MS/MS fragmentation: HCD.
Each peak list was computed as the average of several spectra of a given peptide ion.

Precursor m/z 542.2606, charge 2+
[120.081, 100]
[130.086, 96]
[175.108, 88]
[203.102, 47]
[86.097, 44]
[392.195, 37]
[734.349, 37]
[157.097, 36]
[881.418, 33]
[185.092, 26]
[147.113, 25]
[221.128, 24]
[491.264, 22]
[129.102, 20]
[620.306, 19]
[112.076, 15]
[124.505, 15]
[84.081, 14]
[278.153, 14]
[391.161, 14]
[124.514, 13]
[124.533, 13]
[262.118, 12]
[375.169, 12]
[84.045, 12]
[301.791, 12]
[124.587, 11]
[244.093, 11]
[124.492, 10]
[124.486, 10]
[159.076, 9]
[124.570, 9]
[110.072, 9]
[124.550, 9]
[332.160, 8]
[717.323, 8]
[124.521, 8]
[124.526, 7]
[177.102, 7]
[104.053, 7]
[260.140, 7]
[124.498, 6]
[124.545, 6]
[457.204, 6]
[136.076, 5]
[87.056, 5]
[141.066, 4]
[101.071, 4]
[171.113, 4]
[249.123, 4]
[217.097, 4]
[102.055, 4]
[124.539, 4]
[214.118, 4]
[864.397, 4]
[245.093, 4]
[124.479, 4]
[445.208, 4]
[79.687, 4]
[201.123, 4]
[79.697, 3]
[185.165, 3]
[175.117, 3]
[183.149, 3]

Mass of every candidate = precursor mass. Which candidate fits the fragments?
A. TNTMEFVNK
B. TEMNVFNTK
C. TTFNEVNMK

The answer is C.

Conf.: 0.99
Labelled peaks:
84.045 Imm-E-H2O
84.081 Imm-K-NH3
87.056 Imm-N
102.055 Imm-E
104.053 Imm-M
120.081 Imm-F
129.102 y1-H2O
130.086 y1-NH3
147.113 y1
175.108 a2
185.092 b2-H2O
203.102 b2
214.118 internal VN
221.128 internal TF-CO
244.093 internal NE
245.093 internal NE isotope
249.123 internal TF
260.140 y2-H2O
262.118 internal FN
278.153 y2
332.160 b3-H2O
375.169 y3-NH3
391.161 internal FNE
392.195 y3
457.204 internal NEVN
491.264 y4
620.306 y5
717.323 y6-NH3
734.349 y6
864.397 y7-NH3
881.418 y7